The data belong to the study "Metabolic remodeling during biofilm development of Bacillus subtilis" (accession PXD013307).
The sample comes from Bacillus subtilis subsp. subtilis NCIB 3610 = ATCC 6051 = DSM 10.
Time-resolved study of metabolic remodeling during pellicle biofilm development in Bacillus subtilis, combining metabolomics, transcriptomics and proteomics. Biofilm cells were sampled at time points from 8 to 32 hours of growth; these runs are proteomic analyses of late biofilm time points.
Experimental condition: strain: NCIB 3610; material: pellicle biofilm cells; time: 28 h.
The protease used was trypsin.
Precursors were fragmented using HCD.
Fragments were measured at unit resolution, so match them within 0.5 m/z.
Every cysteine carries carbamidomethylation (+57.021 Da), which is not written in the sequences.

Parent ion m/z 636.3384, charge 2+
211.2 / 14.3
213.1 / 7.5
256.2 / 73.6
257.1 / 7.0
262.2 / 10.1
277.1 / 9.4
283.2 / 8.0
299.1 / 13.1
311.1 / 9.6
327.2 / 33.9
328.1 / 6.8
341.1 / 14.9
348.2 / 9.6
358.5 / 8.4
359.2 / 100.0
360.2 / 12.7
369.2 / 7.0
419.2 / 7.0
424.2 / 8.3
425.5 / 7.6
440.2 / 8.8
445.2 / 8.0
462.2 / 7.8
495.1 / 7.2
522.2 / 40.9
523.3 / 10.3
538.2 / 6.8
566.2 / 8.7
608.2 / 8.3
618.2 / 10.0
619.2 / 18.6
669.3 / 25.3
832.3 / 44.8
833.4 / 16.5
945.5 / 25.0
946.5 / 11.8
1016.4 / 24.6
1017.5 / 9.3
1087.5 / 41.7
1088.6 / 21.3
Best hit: ALAALYFYPDK - near certain
Mods: none
Formula: C63H90N12O16
Calculated mass: 1270.6598 Da
Error: +1.9 ppm
Share of listed intensity explained: 74%
Bonds covered: 8 of 10
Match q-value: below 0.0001
Order taken from the database: A1-L2, D10-K11
Fragment matches: 256.2 b3+, 262.2 y2+, 299.1 a4+, 327.2 b4+, 341.1 y3-H2O+, 359.2 y3+, 360.2 y3+ isotope, 440.2 b5+, 522.2 y4+, 523.3 y4+ isotope, 669.3 y5+, 832.3 y6+, 833.4 y6+ isotope, 945.5 y7+, 946.5 y7+ isotope, 1016.4 y8+, 1017.5 y8+ isotope, 1087.5 y9+, 1088.6 y9+ isotope